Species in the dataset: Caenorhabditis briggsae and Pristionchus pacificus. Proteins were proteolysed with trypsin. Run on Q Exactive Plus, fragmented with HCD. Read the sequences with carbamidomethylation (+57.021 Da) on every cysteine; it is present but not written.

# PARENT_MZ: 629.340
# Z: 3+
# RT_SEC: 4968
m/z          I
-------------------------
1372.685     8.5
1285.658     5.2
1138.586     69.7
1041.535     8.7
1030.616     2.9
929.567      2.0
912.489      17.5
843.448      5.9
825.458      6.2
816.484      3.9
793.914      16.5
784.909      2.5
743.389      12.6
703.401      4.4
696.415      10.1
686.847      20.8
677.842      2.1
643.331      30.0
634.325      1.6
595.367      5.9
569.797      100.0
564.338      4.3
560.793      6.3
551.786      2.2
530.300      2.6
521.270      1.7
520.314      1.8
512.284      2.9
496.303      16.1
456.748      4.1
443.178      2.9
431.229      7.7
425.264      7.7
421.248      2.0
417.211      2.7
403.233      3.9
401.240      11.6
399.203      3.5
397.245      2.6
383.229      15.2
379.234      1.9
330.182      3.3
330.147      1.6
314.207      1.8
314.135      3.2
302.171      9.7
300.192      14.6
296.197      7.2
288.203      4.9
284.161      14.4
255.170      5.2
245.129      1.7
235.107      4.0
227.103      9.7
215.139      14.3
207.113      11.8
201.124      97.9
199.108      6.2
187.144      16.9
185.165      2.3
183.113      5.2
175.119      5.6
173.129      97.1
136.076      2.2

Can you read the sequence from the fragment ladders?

Precursor m/z = 629.340, charge = 3+, neutral mass = 1884.998 Da.

Reading from the C-terminal end, the y series starts at water plus a proton (19.018):
y1 175.119: +156.101 = R
y2 288.203: +113.084 = L/I
y3 425.264: +137.061 = H
y4 496.303: +71.039 = A
y5 595.367: +99.064 = V
y6 696.415: +101.048 = T
y7 825.458: +129.043 = E
y8 912.489: +87.031 = S
y9 1041.535: +129.046 = E
y10 1138.586: +97.051 = P
y11 1285.658: +147.072 = F
y12 1372.685: +87.027 = S
Subtracting the last y ion from MH+: 513.32 = a gap of unknown composition

b series | from N-terminus | start H+ (1.007):
b2 201.124: +200.117 = a gap that could be L/I + S, or T + V
b3 300.192: +99.068 = V
b4 401.240: +101.048 = T

Given the precursor mass, the b ion at 401.240 and the y ion at 1372.685 break bonds that are 113.09 apart: L/I

What the steps support is (200.117 Da)VTLSFPESETVAHLR; they leave the rest open. L = Leu or Ile.

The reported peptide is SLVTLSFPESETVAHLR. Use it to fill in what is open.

- SL: calculated 200.116, observed 200.117
Total: 1884.995 Da calculated, 1884.998 Da from the precursor.

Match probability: 0.99
Fragment matches:
| m/z | ion |
|---|---|
| 173.129 | a2 |
| 175.119 | y1 |
| 183.113 | b2-H2O |
| 187.144 | internal TL-CO |
| 199.108 | internal PE-CO |
| 201.124 | b2 |
| 207.113 | internal SF-CO |
| 215.139 | internal TL |
| 227.103 | internal PE |
| 235.107 | internal SF |
| 245.129 | internal FP |
| 284.161 | internal TLS-H2O |
| 288.203 | y2 |
| 296.197 | internal LVT-H2O |
| 300.192 | b3 |
| 302.171 | internal TLS |
| 314.135 | internal PES |
| 314.207 | internal LVT |
| 383.229 | b4-H2O |
| 401.240 | b4 |
| 425.264 | y3 |
| 443.178 | internal PESE |
| 456.748 | y8++ |
| 496.303 | y4 |
| 521.270 | y9++ |
| 560.793 | y10-H2O++ |
| 569.797 | y10++ |
| 595.367 | y5 |
| 634.325 | y11-H2O++ |
| 643.331 | y11++ |
| 677.842 | y12-H2O++ |
| 686.847 | y12++ |
| 696.415 | y6 |
| 743.389 | y13++ |
| 784.909 | y14-H2O++ |
| 793.914 | y14++ |
| 825.458 | y7 |
| 843.448 | y15++ |
| 912.489 | y8 |
| 1041.535 | y9 |
| 1138.586 | y10 |
| 1285.658 | y11 |
| 1372.685 | y12 |